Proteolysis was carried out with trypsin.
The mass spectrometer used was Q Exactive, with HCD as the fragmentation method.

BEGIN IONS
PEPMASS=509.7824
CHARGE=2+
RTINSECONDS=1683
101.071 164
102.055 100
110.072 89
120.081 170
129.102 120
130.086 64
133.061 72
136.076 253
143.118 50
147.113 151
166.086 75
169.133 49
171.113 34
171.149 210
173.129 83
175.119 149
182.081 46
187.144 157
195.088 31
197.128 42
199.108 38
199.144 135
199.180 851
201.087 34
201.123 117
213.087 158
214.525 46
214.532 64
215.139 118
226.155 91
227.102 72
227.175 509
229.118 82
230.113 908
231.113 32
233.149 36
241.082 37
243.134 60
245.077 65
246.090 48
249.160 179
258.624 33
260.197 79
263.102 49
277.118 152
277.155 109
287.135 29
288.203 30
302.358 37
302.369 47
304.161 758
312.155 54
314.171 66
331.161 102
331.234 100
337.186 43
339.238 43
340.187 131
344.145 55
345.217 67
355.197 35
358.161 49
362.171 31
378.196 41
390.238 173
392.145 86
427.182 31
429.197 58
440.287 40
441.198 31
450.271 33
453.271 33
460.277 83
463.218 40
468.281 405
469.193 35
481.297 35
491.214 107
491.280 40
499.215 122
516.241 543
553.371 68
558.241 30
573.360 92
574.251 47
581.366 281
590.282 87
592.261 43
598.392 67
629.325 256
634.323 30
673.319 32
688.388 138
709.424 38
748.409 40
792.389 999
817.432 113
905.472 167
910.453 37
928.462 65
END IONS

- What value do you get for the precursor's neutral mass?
  Result 1017.550 Da; calc: (m/z − 1.00728) × 2.

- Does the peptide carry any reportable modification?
  No modification to report.

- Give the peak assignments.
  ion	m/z
y1	175.119
y2	304.161
y4	516.241
y4²⁺	258.624
y5	629.325
y6	792.389
y7	905.472
b2	227.175
b3	390.238
y2-NH3	287.135
y4-NH3	499.215
a2	199.180
E immonium	102.055
Y immonium	136.076

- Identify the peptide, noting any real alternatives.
  ILYLPDER (prob. 0.99)

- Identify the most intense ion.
  You are looking at y6 at m/z 792.389, which corresponds to the last 6 residues (YLPDER), charge 1+.

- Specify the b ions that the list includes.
  b2 and b3.

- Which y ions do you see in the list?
  y1, y2, y4, y5, y6 and y7.

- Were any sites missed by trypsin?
  No missed cleavages.